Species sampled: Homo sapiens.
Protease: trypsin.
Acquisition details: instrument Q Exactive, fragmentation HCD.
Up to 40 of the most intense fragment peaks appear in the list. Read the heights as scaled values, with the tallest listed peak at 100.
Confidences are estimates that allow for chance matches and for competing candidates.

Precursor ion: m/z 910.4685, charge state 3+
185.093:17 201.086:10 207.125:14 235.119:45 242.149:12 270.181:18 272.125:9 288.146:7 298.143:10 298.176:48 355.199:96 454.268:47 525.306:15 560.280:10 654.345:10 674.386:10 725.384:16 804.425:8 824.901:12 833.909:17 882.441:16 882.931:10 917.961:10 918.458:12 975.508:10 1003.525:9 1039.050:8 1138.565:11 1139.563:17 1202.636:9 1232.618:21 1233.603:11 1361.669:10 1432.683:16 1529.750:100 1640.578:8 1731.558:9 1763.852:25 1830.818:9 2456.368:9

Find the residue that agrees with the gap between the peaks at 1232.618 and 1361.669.
A difference of 129.051 is observed; it matches glutamate (E), residue mass 129.043.

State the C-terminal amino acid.
R = arginine.

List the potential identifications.
1. (ac)-AALGVAEAVAAPHPAEGAETAEAVELSR	99%

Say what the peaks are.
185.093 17 b2
201.086 10 int. AE
207.125 14 int. PH-CO
235.119 45 int. PH
242.149 12 int. ALG
270.181 18 a3
272.125 9 int. AEA
288.146 7 none
298.143 10 int. PAE
298.176 48 b3
355.199 96 b4
454.268 47 b5
525.306 15 b6
560.280 10 none
654.345 10 b7
674.386 10 y6
725.384 16 b8
804.425 8 b18-H2O++
824.901 12 y16-H2O++
833.909 17 y16++
882.441 16 y17++
882.931 10 none
917.961 10 y18++
918.458 12 y18++ M+1
975.508 10 y9
1003.525 9 none
1039.050 8 none
1138.565 11 y23++
1139.563 17 none
1202.636 9 none
1232.618 21 y12
1233.603 11 none
1361.669 10 y13
1432.683 16 y14
1529.750 100 y15
1640.578 8 none
1731.558 9 none
1763.852 25 y17
1830.818 9 none
2456.368 9 none

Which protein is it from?
Dynein axonemal assembly factor 5 (DNAAF5, Q86Y56), residues 2 to 29.